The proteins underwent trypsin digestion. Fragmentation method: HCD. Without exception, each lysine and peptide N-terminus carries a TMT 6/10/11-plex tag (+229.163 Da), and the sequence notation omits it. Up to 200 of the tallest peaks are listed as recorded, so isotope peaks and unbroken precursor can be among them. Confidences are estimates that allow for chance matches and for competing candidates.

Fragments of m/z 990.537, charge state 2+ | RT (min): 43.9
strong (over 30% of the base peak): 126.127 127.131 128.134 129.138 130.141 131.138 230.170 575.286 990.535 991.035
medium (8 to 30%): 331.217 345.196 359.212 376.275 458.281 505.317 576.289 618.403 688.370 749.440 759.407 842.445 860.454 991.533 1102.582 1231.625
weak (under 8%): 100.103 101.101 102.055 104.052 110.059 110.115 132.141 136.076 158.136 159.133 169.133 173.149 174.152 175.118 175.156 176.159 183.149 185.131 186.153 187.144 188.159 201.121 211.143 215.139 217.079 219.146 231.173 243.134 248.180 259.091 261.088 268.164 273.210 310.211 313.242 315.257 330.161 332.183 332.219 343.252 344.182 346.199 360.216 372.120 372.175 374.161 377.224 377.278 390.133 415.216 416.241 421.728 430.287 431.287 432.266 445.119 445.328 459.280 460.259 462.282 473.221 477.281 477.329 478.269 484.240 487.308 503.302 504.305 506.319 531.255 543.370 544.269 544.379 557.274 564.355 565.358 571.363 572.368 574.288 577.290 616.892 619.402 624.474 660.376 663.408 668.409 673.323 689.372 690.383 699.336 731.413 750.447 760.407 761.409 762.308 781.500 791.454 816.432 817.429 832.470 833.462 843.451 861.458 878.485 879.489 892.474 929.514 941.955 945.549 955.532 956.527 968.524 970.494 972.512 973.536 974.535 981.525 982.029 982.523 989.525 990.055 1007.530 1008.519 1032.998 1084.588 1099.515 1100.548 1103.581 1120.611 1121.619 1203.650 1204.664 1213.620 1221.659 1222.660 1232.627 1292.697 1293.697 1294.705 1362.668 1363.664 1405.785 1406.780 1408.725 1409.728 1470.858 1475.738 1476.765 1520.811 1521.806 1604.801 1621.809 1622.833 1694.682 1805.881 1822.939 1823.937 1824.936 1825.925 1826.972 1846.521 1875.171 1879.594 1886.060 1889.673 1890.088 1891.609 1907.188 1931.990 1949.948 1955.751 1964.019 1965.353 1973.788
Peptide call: ETDLATLEEMLEK (0.99)
Modifications: only the fixed ones; Theoretical neutral mass: 1979.0539 Da; Backbone bonds with an ion: 12 of 12; Measured neutral mass: 1979.059 Da; Residues the ladder does not order: none
Interpreted peaks: 102.055 E immonium, 104.052 M immonium, 126.127 reporter ion, 127.131 reporter ion, 128.134 reporter ion, 129.138 reporter ion, 130.141 reporter ion, 131.138 reporter ion, 132.141 reporter ion 13C, 187.144 internal-TL-CO, 215.139 internal-TL, 230.170 intact tag, 231.173 intact tag 13C, 243.134 internal-LE, 259.091 internal-EE, 261.088 internal-EM, 331.217 a1, 332.219 a1 13C, 344.182 internal-TLE, 359.212 b1, 360.216 b1 13C, 372.120 internal-EEM-H2O, 372.175 internal-LEE, 376.275 y1, 377.278 y1 13C, 390.133 internal-EEM, 415.216 internal-ATLE, 432.266 a2, 460.259 b2, 473.221 internal-TLEE, 487.308 y2-H2O, 505.317 y2, 506.319 y2 13C, 557.274 b3-H2O, 575.286 b3, 576.289 b3 13C, 577.290 b3 13C2, 618.403 y3, 619.402 y3 13C, 660.376 a4, 688.370 b4, 689.372 b4 13C, 731.413 a5, 749.440 y4, 750.447 y4 13C, 759.407 b5, 760.407 b5 13C, 761.409 b5 13C2, 842.445 b6-H2O, 843.451 b6-H2O 13C, 860.454 b6, 861.458 b6 13C, 878.485 y5, 879.489 y5 13C, 945.549 a7, 955.532 b7-H2O, 956.527 b7-H2O 13C, 973.536 b7, 974.535 b7 13C, 981.525 precursor-H2O(2+), 982.029 precursor-H2O(2+) 13C, 982.523 precursor-H2O(2+) 13C2, 990.535 precursor(2+), 991.035 precursor(2+) 13C, 991.533 precursor(2+) 13C2, 1007.530 y6, 1102.582 b8, 1103.581 b8 13C, 1120.611 y7, 1121.619 y7 13C, 1203.650 y8-H2O, 1204.664 y8-H2O 13C, 1213.620 b9-H2O, 1221.659 y8, 1222.660 y8 13C, 1231.625 b9, 1232.627 b9 13C, 1292.697 y9, 1293.697 y9 13C, 1294.705 y9 13C2, 1362.668 b10, 1363.664 b10 13C, 1405.785 y10, 1406.780 y10 13C, 1475.738 b11, 1520.811 y11, 1521.806 y11 13C, 1604.801 b12